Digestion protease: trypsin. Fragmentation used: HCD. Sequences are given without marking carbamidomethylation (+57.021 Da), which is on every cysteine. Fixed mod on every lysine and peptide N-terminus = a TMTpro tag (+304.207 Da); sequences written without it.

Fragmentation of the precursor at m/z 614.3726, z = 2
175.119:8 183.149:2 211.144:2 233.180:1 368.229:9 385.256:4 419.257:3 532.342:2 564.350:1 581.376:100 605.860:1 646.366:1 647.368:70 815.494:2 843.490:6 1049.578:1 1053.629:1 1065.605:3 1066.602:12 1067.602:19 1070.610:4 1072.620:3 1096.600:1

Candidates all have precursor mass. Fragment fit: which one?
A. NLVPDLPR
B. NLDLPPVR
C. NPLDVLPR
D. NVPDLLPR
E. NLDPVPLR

Pick E, NLDPVPLR. Per candidate, the matched b and y ions number 6 for A, 6 for B, 5 for C, 5 for D and 8 for E.

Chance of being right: 0.99
Peak annotations: [(581.376, "y_5"), (647.368, "b_3"), (368.229, "y_3-NH3"), (175.119, "y_1"), (843.490, "b_5"), (385.256, "y_3"), (419.257, "b_1"), (532.342, "b_2"), (183.149, "int. PL-CO"), (211.144, "int. PL"), (815.494, "a_5"), (564.350, "y_5-NH3"), (1053.629, "b_7"), (605.860, "parent-NH3^2")]